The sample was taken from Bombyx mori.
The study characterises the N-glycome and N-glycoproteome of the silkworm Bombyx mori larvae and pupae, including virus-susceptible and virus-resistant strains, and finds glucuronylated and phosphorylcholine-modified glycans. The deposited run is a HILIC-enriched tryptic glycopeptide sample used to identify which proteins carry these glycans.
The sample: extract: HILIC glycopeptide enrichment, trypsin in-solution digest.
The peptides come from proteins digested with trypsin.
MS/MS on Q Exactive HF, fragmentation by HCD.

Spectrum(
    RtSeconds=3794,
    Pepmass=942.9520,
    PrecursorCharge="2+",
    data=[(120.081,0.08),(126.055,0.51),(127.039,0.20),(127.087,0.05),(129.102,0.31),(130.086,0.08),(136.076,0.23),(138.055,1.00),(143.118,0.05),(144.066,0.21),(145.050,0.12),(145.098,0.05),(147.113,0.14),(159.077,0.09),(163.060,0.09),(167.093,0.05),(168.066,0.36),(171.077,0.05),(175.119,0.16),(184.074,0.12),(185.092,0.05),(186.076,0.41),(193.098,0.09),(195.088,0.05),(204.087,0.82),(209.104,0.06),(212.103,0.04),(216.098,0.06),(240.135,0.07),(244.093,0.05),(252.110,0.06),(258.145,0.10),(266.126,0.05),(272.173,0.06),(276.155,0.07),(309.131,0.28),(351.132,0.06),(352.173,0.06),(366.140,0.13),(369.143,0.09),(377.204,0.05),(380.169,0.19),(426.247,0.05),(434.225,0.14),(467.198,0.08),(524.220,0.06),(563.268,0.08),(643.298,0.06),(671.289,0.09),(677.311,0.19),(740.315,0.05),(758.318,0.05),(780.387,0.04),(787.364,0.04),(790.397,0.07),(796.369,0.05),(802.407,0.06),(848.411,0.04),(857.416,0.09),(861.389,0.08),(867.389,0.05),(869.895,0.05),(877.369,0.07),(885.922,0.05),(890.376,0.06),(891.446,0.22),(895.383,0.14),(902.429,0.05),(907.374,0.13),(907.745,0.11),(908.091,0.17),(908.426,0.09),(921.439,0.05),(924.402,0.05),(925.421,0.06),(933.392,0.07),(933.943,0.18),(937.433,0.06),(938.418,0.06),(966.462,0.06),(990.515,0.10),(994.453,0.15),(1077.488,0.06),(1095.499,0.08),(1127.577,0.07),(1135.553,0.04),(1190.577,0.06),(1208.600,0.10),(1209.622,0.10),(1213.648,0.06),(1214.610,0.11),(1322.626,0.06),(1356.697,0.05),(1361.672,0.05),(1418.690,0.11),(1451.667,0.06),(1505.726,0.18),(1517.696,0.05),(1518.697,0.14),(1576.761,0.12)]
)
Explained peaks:
m/z 147.113: y1
m/z 276.155: y2
m/z 377.204: y3
m/z 434.225: y4
m/z 563.268: y5
m/z 677.311: y6
m/z 790.397: y7
m/z 891.446: y8
m/z 990.515: y9
m/z 1127.577: y10
m/z 1214.610: y11
m/z 1361.672: y12
m/z 1418.690: y13
m/z 1505.726: y14
m/z 1576.761: y15
m/z 857.416: y16++
m/z 885.922: y17++
m/z 309.131: b3
m/z 380.169: b4
m/z 467.198: b5
m/z 524.220: b6
m/z 671.289: b7
m/z 758.318: b8
m/z 895.383: b9
m/z 994.453: b10
m/z 1095.499: b11
m/z 1322.626: b13
m/z 1451.667: b14
m/z 869.895: b17++
m/z 129.102: y1-H2O
m/z 130.086: y1-NH3
m/z 258.145: y2-H2O
m/z 848.411: y16-H2O++
m/z 740.315: b8-H2O
m/z 877.369: b9-H2O
m/z 1077.488: b11-H2O
m/z 1190.577: b12-H2O
m/z 796.369: b16-H2O++
m/z 861.389: b17-NH3++
m/z 352.173: a4
m/z 643.298: a7
m/z 867.389: a9
m/z 966.462: a10
m/z 933.943: p-H2O++
m/z 216.098: int(ASG)
m/z 266.126: int(GHA)
m/z 120.081: imm(F)
Proposed sequence: (cam)-GGHASGFSHVTINEGTEK - moderate, 75%; else GGH(cam)ASGFSHVTINEGTEK - very weak, 10%
Source protein: Gelsolin-like domain-containing protein (A0A8R1WEF7)
Protein positions: 119-136
Organism: Bombyx mori